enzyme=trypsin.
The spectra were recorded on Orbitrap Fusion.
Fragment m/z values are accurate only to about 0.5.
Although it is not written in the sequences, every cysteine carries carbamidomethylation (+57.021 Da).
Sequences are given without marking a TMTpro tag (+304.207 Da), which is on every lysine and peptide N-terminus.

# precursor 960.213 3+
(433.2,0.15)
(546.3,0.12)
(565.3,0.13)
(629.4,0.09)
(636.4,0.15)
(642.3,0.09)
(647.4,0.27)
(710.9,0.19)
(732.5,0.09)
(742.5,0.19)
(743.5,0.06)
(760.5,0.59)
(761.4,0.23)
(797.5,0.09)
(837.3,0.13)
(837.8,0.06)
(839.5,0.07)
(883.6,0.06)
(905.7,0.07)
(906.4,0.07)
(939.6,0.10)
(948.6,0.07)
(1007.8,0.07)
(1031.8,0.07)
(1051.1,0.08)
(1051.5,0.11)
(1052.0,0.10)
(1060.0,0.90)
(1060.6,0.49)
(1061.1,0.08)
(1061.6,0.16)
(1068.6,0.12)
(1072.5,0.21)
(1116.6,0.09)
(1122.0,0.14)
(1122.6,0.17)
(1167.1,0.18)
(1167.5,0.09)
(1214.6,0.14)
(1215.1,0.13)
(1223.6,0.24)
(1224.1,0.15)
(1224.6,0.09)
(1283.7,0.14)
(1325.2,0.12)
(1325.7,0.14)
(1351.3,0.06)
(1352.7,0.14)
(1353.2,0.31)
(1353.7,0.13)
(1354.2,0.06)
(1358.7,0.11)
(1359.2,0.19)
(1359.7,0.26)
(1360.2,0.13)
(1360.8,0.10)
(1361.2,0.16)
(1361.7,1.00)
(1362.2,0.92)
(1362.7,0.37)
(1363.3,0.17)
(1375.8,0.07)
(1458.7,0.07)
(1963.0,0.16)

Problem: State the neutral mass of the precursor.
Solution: Mass (neutral) 2877.617 Da, computed as (m/z − 1.00728) × 3.

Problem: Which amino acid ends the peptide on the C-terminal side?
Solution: It is lysine (K).

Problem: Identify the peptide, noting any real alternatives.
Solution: QITIPSQEQEHSQKANK, 99%

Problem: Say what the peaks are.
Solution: b1 (433.2); b2 (546.3); y2 (565.3); b3-H2O (629.4); y3 (636.4); y6^2 (642.3); b3 (647.4); y7^2 (710.9); a4 (732.5); b4-H2O (742.5); b4 (760.5); b4 isotope (761.4); b13^2 (906.4); y13-H2O^2 (1051.1); y13^2 (1060.0); y4 (1068.6); b7 (1072.5); y14^2 (1116.6); b14^2 (1122.6); y15^2 (1167.1); b16^2 or y16-H2O^2 (1214.6); y16^2 (1223.6); y6 (1283.7); b10 (1458.7)

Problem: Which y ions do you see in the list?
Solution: y2, y3, y4, y6, y7, y13, y14, y15 and y16.